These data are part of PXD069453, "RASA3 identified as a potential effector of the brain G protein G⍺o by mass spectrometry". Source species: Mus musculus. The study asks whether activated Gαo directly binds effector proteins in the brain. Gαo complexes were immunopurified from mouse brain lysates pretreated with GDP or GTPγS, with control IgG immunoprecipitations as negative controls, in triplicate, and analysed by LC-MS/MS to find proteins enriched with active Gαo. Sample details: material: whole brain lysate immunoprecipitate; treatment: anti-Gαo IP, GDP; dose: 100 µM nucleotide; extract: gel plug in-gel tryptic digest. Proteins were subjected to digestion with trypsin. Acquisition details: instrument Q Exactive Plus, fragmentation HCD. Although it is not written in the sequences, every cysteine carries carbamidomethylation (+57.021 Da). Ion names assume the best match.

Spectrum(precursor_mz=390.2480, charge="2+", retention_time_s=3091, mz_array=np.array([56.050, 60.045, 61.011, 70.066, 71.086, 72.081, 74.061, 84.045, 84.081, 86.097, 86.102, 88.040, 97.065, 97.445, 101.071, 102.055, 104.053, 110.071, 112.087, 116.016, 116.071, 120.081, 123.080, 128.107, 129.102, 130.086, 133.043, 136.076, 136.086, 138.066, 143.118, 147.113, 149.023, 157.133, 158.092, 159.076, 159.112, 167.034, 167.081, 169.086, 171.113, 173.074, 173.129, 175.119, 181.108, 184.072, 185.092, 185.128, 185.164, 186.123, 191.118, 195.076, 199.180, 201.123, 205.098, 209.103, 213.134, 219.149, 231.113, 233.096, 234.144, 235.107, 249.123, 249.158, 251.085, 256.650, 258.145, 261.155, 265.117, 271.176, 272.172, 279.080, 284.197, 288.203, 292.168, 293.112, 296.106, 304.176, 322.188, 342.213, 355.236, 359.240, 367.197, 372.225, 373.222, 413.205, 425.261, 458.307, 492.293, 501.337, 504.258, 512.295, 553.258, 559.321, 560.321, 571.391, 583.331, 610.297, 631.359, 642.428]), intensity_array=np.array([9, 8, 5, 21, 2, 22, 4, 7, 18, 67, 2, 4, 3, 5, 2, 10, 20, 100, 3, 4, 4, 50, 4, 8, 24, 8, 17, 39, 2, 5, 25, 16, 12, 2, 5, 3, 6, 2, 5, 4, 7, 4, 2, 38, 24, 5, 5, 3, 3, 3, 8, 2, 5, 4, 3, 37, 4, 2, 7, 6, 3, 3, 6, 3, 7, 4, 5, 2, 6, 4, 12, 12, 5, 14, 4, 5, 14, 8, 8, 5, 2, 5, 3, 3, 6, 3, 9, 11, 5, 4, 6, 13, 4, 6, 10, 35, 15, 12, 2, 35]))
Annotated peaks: {"y1": 175.119, "y2": 288.203, "y3": 359.240, "y4": 458.307, "y5": 571.391, "y6": 642.428, "b2": 209.103, "b3": 322.188, "b5": 492.293, "y1-NH3": 158.092, "y2-NH3": 271.176, "y3-NH3": 342.213, "b3-H2O": 304.176, "a2": 181.108, "internal VA-CO": 143.118, "internal AL-CO": 157.133, "internal VA": 171.113, "internal AL": 185.128, "internal ALV": 284.197, "internal ALVA": 355.236, "Imm-V": 72.081, "Imm-L/I": 86.097, "Imm-H": 110.071, "Imm-R-NH3": 112.087}
ID: HALVALR, probability 99%
Elemental formula: C35H62N12O8 | Precursor error: +0.1 ppm | Intensity explained: 45% | Bond coverage: 6 of 6 | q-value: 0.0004